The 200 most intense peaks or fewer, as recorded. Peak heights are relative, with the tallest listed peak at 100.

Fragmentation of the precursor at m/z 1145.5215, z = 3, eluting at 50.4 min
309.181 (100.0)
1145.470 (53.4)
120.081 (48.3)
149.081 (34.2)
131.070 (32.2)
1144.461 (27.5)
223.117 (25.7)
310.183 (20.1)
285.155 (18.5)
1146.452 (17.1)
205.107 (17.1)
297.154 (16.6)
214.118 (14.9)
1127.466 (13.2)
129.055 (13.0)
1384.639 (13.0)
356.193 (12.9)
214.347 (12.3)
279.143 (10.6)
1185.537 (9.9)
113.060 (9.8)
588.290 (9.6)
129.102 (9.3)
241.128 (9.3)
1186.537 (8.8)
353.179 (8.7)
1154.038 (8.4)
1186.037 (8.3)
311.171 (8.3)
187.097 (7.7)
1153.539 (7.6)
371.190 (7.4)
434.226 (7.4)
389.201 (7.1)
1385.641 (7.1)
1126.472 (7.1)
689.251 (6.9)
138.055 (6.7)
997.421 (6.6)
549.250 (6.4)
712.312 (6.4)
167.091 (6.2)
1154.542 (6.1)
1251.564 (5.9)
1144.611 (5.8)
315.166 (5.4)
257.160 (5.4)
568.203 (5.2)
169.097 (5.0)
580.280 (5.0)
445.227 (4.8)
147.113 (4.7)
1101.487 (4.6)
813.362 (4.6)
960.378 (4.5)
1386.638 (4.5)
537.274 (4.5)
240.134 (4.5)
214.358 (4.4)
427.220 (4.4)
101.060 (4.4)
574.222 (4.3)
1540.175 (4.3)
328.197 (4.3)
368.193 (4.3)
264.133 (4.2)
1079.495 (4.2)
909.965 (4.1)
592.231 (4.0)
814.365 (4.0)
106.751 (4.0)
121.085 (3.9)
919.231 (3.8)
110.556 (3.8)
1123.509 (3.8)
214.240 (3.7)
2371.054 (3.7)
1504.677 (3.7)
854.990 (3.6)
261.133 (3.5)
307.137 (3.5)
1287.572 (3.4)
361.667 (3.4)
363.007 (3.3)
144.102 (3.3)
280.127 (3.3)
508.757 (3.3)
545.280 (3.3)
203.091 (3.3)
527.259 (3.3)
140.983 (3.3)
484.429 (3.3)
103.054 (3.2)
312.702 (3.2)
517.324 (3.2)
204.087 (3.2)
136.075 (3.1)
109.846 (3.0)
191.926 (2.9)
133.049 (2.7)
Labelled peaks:
136.075: Y immonium
214.118: b3
257.160: a4
285.155: b4
328.197: a5
356.193: b5
580.280: b9-18
588.290: y6
1079.495: y10
1101.487: y20(2+)
1153.539: y22-64(2+)
1154.038: y22-64(2+)+i
1154.542: y22-64(2+)+2i
1185.537: y22(2+)
1186.037: y22(2+)+i
1186.537: y22(2+)+2i
1384.639: y13
1385.641: y13+i
1386.638: y13+2i
1504.677: y14-17
Proposed sequence: AAAAAAGGGYTAMPAPM(ox)SVYSHPAHAEQYPGGMAR selected as M+1 [0.85]; or another sequence or form [0.15]
Molecular formula: C148H221N43O46S3; Source protein: Forkhead box protein C1 (FOXC1, Q12948); Position in protein: 28-62; Taxon: Homo sapiens; Residues whose order the peaks leave open: A6-M13, P14-A15, P16-H22, P23-H25, A26-Y29, P30-R35

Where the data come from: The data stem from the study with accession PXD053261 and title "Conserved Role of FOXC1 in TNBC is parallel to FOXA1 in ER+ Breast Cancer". The sample analysed here came from Homo sapiens. Sample details: strain: BT-549; material: cells (chromatin lysate); health: triple-negative breast cancer; medium: RPMI 1640 with 10% FBS; treatment: anti-FOXC1 pull-down; extract: RIME immunoprecipitation, on-bead tryptic digest. Digestion enzyme: trypsin. Instrument: Q Exactive HF (fragmentation by HCD).